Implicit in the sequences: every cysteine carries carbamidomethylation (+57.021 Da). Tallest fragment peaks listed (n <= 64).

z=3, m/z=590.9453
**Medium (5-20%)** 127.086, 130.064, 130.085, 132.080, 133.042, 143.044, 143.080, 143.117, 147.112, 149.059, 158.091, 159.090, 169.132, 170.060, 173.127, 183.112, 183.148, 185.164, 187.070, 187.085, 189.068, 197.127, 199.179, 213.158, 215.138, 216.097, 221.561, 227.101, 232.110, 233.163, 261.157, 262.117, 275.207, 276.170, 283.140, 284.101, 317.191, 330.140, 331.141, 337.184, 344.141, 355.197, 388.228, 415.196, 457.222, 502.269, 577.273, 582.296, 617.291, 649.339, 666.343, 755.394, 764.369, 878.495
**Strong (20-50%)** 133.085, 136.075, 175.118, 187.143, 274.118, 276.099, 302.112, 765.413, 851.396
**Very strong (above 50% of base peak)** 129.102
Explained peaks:
133.04  imm. C(cam)
158.09  y_1-NH3
175.12  y_1
216.10  b_2
317.19  y_3
330.14  b_3
388.23  y_4
502.27  y_5
649.34  y_6
764.37  y_7
851.40  y_8
Potential peptides:
1. TNNLFACVSDFNAAAR	0.99
Modified residues: only the fixed ones | Elemental formula: C75H115N23O25S | Error: -0.8 ppm | Matched intensity: 19% | Cleavages seen: 9 of 15 | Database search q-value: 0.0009 | From protein: Putative N-acetyltransferase (NITMOv2_0525, A0A0K2G7M0) | Protein positions: 105-120 | Precursor neutral mass: 1769.814 Da

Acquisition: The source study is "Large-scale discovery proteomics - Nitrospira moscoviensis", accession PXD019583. organism=Nitrospira moscoviensis. The digestion used trypsin. Spectrometer: Q Exactive.